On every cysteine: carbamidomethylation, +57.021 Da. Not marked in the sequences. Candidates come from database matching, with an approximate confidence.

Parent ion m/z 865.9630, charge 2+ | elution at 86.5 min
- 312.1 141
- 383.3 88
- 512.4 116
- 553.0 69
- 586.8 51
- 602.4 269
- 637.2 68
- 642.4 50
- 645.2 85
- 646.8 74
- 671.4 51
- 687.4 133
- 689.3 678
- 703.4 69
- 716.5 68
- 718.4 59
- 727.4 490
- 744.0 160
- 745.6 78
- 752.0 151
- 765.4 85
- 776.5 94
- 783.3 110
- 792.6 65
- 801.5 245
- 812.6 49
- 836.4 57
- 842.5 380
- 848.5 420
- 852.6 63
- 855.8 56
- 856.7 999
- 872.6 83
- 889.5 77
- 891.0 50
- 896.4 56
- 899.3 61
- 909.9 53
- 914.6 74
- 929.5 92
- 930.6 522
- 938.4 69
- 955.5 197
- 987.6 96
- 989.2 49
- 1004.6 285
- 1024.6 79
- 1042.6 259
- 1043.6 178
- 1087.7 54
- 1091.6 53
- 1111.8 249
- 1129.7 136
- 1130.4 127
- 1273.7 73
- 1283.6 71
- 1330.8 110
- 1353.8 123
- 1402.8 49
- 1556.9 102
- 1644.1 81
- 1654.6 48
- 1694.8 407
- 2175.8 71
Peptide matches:
1. LVDDGSTIQISPGATTR, 0.98
Modified residues: none | Calculated monoisotopic mass: 1729.8846 Da | Share of listed intensity explained: 38% | Bonds covered: 7 of 16 | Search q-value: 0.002 | Protein match: Acetyl-CoA hydrolase/transferase family protein, GNAT domain-containing (dnm_084330, A0A975GSS6) | Taxon: Desulfonema magnum | Observed mass: 1729.911 Da
Matched peaks: y6 (602.4), y13²⁺ (645.2), y7 (689.3), b8-H2O (783.3), b8 (801.5), parent-H2O²⁺ (856.7), b9 (929.5), y9 (930.6), b10-H2O (1024.6), b10 (1042.6), b11 (1129.7), b13 (1283.6), b16 (1556.9)

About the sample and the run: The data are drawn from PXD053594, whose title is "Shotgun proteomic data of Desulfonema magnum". Organism: Desulfonema magnum str. Montpellier. Experimental condition: material: cells; medium: p-cresol; extract: whole-cell lysate, in-solution tryptic digest (shotgun). Digestion was done with trypsin. Spectrometer: Bruker Daltonics amaZon series. Fragment tolerance: 0.5 m/z.